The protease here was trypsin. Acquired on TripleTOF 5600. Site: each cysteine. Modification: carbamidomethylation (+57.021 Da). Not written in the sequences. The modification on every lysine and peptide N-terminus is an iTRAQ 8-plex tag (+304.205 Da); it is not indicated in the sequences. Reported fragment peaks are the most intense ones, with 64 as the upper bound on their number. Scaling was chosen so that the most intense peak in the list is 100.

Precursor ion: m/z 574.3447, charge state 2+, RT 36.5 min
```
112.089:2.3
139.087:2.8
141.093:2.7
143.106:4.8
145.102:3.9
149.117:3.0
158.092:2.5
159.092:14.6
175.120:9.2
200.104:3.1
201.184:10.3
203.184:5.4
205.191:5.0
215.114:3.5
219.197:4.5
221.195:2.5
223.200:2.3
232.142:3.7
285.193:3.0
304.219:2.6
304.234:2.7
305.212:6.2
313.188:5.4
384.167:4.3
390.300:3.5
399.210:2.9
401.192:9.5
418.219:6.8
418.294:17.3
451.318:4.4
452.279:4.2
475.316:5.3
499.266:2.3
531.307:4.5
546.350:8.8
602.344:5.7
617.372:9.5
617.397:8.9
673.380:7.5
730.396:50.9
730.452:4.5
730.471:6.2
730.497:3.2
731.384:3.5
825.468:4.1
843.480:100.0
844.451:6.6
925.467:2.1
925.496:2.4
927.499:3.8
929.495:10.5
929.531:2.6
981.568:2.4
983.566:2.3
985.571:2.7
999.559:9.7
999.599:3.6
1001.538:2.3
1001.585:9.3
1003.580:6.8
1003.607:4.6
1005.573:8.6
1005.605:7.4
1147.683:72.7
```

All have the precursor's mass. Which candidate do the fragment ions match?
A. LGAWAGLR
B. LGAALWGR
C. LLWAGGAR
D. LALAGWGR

Answer: B

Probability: 0.99
Labelled peaks: {"112.089": "imm. R-NH3", "158.092": "y(1)-NH3", "159.092": "imm. W", "175.120": "y(1)", "200.104": "internal-GAA", "215.114": "y(2)-NH3", "232.142": "y(2)", "305.212": "intact tag", "313.188": "internal-GAAL", "390.300": "a(1)", "401.192": "y(3)-NH3", "418.219": "y(3)", "418.294": "b(1)", "475.316": "b(2)", "531.307": "y(4)", "546.350": "b(3)", "602.344": "y(5)", "617.397": "b(4)", "673.380": "y(6)", "730.396": "y(7)", "730.471": "b(5)", "1147.683": "parent"}